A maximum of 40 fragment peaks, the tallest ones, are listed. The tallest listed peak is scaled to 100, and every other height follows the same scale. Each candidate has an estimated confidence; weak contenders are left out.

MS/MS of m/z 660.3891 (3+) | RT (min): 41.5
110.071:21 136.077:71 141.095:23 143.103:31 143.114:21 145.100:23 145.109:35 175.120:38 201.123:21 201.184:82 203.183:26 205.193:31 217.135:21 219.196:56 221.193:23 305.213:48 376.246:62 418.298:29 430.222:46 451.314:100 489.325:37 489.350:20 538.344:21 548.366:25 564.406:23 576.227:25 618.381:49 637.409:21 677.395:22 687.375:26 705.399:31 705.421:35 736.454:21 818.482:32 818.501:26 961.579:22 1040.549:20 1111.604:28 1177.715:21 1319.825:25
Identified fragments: 451.314 = y1 +K[+304.2054]; 564.406 = y2 +L; 736.454 = y4 +GD; 961.579 = y6 +PQ; 376.246 = b1 +[+304.2054]-A; 489.325 = b2 +L; 618.381 = b3 +E; 705.399 = b4 +S; 818.501 = b5 +I; 305.213 = cleaved tag
Suggested sequence: [+304.2054]-ALESILSPQGDLK[+304.2054], confident
Monoisotopic mass: 1978.1560 Da | Intensity explained: 31% | Bond coverage: 9 of 12 | Protein match: Mitochondrial genome maintenance exonuclease 1 (MGME1, A0ABI7VVV8) | Residues whose order the peaks leave open: L6-S7, P8-Q9, G10-D11

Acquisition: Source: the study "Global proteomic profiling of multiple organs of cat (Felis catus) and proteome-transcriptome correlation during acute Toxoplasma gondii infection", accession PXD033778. Species sampled: Felis catus. Proteolysis was carried out with trypsin. The peptides were measured on TripleTOF 5600.